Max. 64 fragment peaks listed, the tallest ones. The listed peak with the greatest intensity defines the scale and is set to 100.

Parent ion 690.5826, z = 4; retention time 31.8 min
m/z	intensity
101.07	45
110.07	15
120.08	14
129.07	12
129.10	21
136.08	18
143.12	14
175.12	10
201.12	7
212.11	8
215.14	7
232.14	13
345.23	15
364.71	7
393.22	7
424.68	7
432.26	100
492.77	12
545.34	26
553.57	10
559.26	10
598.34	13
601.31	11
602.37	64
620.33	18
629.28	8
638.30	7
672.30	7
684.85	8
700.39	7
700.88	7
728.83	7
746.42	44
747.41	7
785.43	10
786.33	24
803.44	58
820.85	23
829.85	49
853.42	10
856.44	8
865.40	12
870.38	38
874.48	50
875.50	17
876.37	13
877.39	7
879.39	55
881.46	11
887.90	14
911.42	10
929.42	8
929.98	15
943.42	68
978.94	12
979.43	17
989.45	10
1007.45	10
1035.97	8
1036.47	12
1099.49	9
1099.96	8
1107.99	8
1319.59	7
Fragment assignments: {"y1": 175.12, "y2": 232.14, "y3": 345.23, "y4": 432.26, "y5": 545.34, "y6": 602.37, "y8": 746.42, "y9": 803.44, "y10": 874.48, "b7": 876.37, "b8": 989.45, "b9++": 559.26, "b11": 1319.59, "b12++": 728.83, "b13++": 786.33, "b14++": 829.85, "b14+++": 553.57, "b15++": 879.39, "b16++": 943.42, "b16+++": 629.28, "b17++": 978.94, "b18++": 1007.45, "b19++": 1035.97, "b21++": 1107.99, "y8-H2O++": 364.71, "y9-H2O": 785.43, "y9-H2O++": 393.22, "y11-H2O++": 492.77, "b9-H2O": 1099.49, "b14-H2O++": 820.85, "b15-H2O++": 870.38, "int. AG": 129.07, "int. LS": 201.12, "Q immonium": 101.07, "H immonium": 110.07, "b17++ iso1": 979.43, "b19++ iso1": 1036.47}
ID: M[+15.9949]DNDRDLLQMAHDSVQAGGSGLSIGR - 99%
Elemental formula: C110H183N37O42S2
Share of listed intensity explained: 75%
Cleavages seen: 18 of 25
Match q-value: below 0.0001
Measured neutral mass: 2758.301 Da
Residues whose order the peaks leave open: M1-L7, M10-A11

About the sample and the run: Experimental condition: material: cells; genotype: wild type; treatment: electron donor: methanol; dose: 20 mM; medium: sulfate basal medium with cobalt and vitamin B12; time: mid-exponential phase. The protease here was trypsin. Mass spectrometer: Orbitrap Exploris 480. Fragmentation method: HCD.